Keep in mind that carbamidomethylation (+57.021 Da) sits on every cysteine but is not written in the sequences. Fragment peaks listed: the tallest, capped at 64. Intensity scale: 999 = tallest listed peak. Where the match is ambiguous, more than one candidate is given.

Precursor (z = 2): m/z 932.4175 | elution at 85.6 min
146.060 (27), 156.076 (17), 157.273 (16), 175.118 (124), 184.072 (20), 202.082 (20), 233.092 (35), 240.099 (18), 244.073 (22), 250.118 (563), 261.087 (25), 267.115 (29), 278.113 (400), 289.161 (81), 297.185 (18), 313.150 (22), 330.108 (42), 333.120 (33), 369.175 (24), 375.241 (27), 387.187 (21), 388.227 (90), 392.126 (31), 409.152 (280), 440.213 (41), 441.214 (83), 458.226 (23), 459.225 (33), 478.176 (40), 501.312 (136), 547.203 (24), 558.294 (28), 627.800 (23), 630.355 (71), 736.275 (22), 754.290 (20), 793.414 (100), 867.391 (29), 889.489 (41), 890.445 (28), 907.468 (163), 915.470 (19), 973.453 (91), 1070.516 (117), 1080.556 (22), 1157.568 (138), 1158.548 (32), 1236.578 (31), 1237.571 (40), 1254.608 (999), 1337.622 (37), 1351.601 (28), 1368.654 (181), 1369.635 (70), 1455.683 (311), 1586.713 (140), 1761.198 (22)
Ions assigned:
y1+	175.118
internal SN-H2O	184.072
internal SN	202.082
a2+	250.118
b2-NH3+	261.087
b2+	278.113
y2+	289.161
internal MSN	333.120
y3+	388.227
b3-NH3+	392.126
b3+	409.152
b4-H2O+	478.176
y4+	501.312
y10++	627.800
y5+	630.355
y6+	793.414
y7-NH3+	890.445
y7+	907.468
y8+	1070.516
y9+	1157.568
y10-H2O+	1236.578
y10-NH3+	1237.571
y10+	1254.608
y11-NH3+	1351.601
y11+	1368.654
y12+	1455.683
y13+	1586.713
Rank 1: NYMSNPSYNYEIVNR (near certain)
Modifications: none
Formula: C81H118N22O27S
Intensity explained: 82%
Bond coverage: 13 of 14
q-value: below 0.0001
From protein: Cytoplasmic dynein 1 heavy chain 1 (DYNC1H1, Q14204)
Observed mass: 1862.820 Da
Stretches of unproven order: N1-Y2

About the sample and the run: Sample source (organism): Homo sapiens. The study asks how loss of the E3 ubiquitin ligase TRAF7, mutated in meningioma, rewires the proteome of primary meningeal cells. These shotgun proteome runs likely compare TRAF7 knockdown (shTRAF7) with GFP control knockdown (shGFP), in triplicate. Experimental condition: material: primary meningeal cells; extract: tryptic digest, total proteome. Protease: trypsin. Note that the instrument was Q Exactive HF.